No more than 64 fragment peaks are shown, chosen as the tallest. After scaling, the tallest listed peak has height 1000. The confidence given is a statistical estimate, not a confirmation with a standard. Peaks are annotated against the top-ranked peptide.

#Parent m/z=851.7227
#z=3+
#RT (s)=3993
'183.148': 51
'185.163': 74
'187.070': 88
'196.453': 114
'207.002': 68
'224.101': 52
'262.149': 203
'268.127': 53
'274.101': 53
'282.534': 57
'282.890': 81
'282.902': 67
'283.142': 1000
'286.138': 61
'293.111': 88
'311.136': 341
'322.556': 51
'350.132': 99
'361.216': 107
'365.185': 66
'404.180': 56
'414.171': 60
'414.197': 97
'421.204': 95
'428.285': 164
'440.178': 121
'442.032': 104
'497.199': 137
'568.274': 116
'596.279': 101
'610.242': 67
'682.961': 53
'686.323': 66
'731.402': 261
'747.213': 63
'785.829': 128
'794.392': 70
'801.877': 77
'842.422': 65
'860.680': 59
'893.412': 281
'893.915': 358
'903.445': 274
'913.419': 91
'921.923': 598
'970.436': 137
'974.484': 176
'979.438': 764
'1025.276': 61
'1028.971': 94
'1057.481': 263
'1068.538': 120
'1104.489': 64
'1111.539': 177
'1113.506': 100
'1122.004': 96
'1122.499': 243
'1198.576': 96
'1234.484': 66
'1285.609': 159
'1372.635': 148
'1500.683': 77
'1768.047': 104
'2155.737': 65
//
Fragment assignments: 187.07: internal EG, 262.15: y2, 268.13: internal EGV-18, 283.14: a2, 286.14: internal EGV, 293.11: internal YE, 311.14: b2, 350.13: internal YEG, 361.22: y3, 414.20: internal PSTQ, 440.18: b3, 497.20: b4, 731.40: y6, 893.41: y17^2, 893.92: y17^2+i, 903.45: y8, 913.42: y18-17^2, 921.92: y18^2, 970.44: y19-18^2, 974.48: y9, 979.44: y19^2, 1028.97: y20^2, 1057.48: y21^2, 1111.54: y10, 1122.00: y22^2, 1122.50: y22^2+i, 1198.58: y11, 1285.61: y12, 1372.64: y13, 1500.68: y14
Top hit: FYEGVN(deam)GPSTQSSSHAGDQELVSR [0.99]
PTMs: deamidation on N6
Precursor mass error: +1.9 ppm
Cleavages seen: 16 of 23
Source protein: Eukaryotic translation elongation factor 1 delta a (guanine nucleotide exchange protein) (eef1da, A0A671VK25)
Organism: Sparus aurata
Neutral mass: 2552.146 Da
Stretches of unproven order: F1-Y2, P8-T10, G17-D18, Q19-L21, S23-R24

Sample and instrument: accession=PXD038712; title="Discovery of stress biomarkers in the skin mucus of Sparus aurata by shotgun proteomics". This sample is of Sparus aurata origin. The sample: material: skin mucus; treatment: hypoxia. Digestion: trypsin. The measurements were made on Q Exactive.